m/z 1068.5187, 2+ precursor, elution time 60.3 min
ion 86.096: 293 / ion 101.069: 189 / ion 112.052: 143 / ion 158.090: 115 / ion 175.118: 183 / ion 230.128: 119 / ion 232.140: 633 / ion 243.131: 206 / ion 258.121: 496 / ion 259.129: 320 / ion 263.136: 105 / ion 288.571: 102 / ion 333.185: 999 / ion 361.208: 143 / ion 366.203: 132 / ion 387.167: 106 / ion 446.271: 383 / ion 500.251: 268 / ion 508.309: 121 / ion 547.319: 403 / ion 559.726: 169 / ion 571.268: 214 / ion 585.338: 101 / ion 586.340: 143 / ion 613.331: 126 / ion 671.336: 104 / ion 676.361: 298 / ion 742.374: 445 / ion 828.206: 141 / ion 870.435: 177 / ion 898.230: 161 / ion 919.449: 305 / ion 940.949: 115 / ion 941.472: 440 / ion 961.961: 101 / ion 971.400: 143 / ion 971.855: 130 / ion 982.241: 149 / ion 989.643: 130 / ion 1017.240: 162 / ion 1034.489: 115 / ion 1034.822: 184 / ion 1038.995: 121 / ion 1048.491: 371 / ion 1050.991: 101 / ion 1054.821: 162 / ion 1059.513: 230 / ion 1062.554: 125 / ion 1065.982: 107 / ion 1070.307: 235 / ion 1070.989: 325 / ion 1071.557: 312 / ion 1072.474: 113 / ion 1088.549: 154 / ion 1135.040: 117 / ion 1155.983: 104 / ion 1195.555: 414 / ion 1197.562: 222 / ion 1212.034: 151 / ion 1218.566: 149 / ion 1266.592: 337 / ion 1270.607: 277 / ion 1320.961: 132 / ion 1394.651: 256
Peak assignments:
mz,ion
175.118,y_1
232.140,y_2
333.185,y_3
446.271,y_4
547.319,y_5
676.361,y_6
919.449,y_8
1048.491,y_9
1195.555,y_10
1266.592,y_11
1394.651,y_12
258.121,b_2
500.251,b_4
613.331,b_5
742.374,b_6
870.435,b_7
941.472,b_8
1088.549,b_9
158.090,y_1-NH3
230.128,a_2
585.338,a_5
1059.513,precursor-H2O++
86.096,immonium L/I
Possible sequences:
- AWIELEQAFENEETITGR [strong]
PTMs: none | Elemental formula: C94H142N24O33 | From protein: 30S ribosomal protein S1 (rpsA, G4SWF8) | Protein positions: 94-111 | Protein's organism: Methylotuvimicrobium alcaliphilum | Observed mass: 2135.023 Da

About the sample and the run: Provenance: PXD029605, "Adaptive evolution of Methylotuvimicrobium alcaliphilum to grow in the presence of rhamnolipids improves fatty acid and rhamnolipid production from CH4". Sample organism: Methylotuvimicrobium alcaliphilum 20Z. Conditions of this sample: material: cells; medium: Pi medium with methane. Digested with trypsin. Spectrometer: 6550 iFunnel Q-TOF LC/MS.